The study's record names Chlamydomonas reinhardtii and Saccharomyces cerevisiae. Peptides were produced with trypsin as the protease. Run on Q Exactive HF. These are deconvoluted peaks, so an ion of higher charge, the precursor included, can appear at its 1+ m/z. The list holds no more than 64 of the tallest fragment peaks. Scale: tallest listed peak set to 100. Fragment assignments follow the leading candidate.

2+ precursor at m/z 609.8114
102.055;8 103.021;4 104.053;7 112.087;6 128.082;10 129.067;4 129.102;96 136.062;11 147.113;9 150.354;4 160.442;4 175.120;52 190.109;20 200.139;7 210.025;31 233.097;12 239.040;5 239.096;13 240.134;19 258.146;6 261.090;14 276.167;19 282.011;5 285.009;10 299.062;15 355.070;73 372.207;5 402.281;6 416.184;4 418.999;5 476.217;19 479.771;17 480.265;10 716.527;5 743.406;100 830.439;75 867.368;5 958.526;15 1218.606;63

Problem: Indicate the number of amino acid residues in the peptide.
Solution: The peptide is 10 residues long.

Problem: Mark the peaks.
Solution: 102.055 is Imm-E | 104.053 is Imm-M | 112.087 is Imm-R-NH3 | 175.120 is y1 | 233.097 is a2 | 240.134 is internal EK-H2O | 258.146 is internal EK | 261.090 is b2 | 372.207 is y6²⁺ | 402.281 is y3 | 476.217 is b4 | 479.771 is y8²⁺ | 743.406 is y6 | 830.439 is y7 | 958.526 is y8

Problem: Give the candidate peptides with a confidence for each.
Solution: MEKSPEDVKR - 99%

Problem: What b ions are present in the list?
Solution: b2 and b4.

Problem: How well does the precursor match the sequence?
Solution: Against the calculated m/z of 609.8110, the error is +0.7 ppm.

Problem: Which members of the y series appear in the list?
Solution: y1, y3, y6, y7 and y8.